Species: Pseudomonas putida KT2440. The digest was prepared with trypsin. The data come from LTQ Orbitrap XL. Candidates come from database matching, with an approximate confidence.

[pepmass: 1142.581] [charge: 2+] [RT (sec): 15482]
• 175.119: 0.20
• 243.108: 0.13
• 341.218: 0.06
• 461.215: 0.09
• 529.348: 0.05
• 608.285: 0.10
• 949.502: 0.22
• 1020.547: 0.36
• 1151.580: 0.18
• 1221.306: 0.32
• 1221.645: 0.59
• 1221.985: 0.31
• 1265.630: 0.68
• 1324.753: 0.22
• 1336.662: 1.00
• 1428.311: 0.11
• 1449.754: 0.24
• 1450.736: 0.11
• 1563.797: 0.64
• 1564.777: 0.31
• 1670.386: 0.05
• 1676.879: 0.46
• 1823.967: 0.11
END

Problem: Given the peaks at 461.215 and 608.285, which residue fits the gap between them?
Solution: Observed 147.070, residue mass 147.068, matched to phenylalanine (F).

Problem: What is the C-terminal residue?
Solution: Arginine, written R.

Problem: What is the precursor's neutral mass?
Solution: 2283.147 Da [(m/z − 1.00728) × 2].

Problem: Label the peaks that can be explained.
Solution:
- 175.119: y1
- 243.108: int. NQ
- 341.218: int. LNL
- 461.215: b4
- 529.348: y4
- 608.285: b5
- 949.502: y7
- 1020.547: y8
- 1151.580: y9
- 1265.630: y10
- 1336.662: y11
- 1449.754: y12
- 1563.797: y13
- 1676.879: y14
- 1823.967: y15

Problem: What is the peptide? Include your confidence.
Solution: AFNQFLNLANMAEQYQLIR (firm, 99%)